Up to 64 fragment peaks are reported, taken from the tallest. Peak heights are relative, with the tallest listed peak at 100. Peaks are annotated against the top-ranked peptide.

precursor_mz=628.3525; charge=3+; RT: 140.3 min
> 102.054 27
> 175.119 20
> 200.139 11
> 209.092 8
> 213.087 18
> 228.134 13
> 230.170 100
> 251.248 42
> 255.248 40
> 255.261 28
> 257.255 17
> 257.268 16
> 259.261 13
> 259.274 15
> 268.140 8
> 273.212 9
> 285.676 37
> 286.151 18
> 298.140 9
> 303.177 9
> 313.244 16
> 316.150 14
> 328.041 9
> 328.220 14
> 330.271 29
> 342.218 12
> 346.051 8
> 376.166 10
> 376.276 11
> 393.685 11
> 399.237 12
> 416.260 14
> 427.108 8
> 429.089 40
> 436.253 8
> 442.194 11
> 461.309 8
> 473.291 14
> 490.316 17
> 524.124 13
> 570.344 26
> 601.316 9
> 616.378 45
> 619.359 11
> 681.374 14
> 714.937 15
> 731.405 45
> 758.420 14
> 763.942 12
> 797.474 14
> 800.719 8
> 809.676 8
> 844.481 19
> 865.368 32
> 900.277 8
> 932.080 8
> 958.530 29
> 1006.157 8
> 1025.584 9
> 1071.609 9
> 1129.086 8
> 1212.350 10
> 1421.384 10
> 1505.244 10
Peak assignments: 175.12 y1, 303.18 y2, 416.26 y3, 616.38 y5, 731.41 y6, 844.48 y7, 958.53 y8, 1071.61 y9, 714.94 y10^2+, 286.15 y2-NH3, 399.24 y3-NH3, 763.94 y11-NH3^2+, 298.14 int IDS-H2O, 316.15 int IDS, 570.34 int PDK[+229.1629], 797.47 int PDK[+229.1629]LN, 102.05 imm E, 230.17 tag ion
Peptide candidates:
* [+42.0106]-AEPDK[+229.1629]LNIDSIIQR - almost certain, 99%
Modified residues: acetylation on the N-terminus and a TMT 6/10/11-plex tag on K5; Formula: C79[13C]4H140N21[15N]O27; Bonds covered: 9 of 13; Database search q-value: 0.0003; Protein: Serine/threonine-protein phosphatase (A0A3Q2E9D9); Location: 2-15

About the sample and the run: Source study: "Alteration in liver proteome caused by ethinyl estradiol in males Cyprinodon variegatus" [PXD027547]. Sample: Cyprinodon variegatus. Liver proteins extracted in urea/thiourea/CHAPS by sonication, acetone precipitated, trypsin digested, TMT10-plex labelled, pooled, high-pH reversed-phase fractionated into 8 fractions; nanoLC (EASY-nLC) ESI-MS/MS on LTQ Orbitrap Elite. Conditions of this sample: run type: fraction series; material: liver; sex: male; TMT mix: 5 ethinyl estradiol 100 ng/L pools and 5 solvent control (DMSO) pools; time: 7 days exposure. Proteolysis was carried out with trypsin. Recorded on LTQ Orbitrap Elite.